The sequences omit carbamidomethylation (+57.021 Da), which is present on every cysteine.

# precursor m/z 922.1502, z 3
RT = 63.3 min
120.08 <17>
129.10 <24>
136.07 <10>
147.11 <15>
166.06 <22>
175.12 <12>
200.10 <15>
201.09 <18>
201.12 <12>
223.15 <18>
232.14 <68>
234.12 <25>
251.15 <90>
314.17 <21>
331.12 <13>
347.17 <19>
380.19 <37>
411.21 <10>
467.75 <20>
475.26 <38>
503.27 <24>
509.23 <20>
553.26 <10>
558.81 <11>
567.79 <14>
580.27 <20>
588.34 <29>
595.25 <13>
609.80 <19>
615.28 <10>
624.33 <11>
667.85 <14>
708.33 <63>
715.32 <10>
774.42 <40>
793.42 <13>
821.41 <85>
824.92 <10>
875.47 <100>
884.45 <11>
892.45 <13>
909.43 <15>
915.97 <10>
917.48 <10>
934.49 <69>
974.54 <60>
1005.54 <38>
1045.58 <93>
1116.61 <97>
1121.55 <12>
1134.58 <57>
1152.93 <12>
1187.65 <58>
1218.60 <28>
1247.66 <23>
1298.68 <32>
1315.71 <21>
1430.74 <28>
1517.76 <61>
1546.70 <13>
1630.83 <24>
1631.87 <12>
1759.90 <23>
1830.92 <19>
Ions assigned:
ion	m/z
y1	175.12
int AQ	200.10
int EA	201.09
int LS	201.12
a2	223.15
y2	232.14
b2	251.15
int LAE	314.17
int SDQ	331.12
y3	347.17
b3	380.19
b7²⁺	411.21
b8²⁺	467.75
y4	475.26
b9²⁺	503.27
b4	509.23
y10²⁺	558.81
b10²⁺	567.79
b5	580.27
y5	588.34
b11²⁺	624.33
b12²⁺	667.85
b6	708.33
y6	774.42
a7	793.42
b7	821.41
b15²⁺	824.92
y7	875.47
y24³⁺	884.45
y17²⁺	915.97
b8	934.49
y8	974.54
b9	1005.54
y9	1045.58
y10	1116.61
b10	1134.58
y11	1187.65
b11	1247.66
y12-NH3	1298.68
y12	1315.71
y13	1430.74
y14	1517.76
y16	1759.90
y17	1830.92
Best candidate: LHEEAQLLAELSDQAAAVTWLKDGR, almost certain, 99%
PTMs: none | Calculated mass: 2763.4192 Da | Precursor error: +3.5 ppm | Taxon: Homo sapiens | Order not fixed by the main ion series: none

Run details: The specimen is from Homo sapiens. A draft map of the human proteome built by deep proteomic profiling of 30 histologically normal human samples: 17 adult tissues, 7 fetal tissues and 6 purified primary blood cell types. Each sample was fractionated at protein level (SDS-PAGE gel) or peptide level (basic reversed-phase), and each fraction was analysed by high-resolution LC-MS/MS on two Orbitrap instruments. The sample: clinical group: histologically normal; time: fetal; material: heart; extract: basic reversed-phase peptide fractionation; method: basic reversed-phase fractionation, LTQ Orbitrap Elite; fraction: 26. Digest: trypsin. Fragmentation by HCD.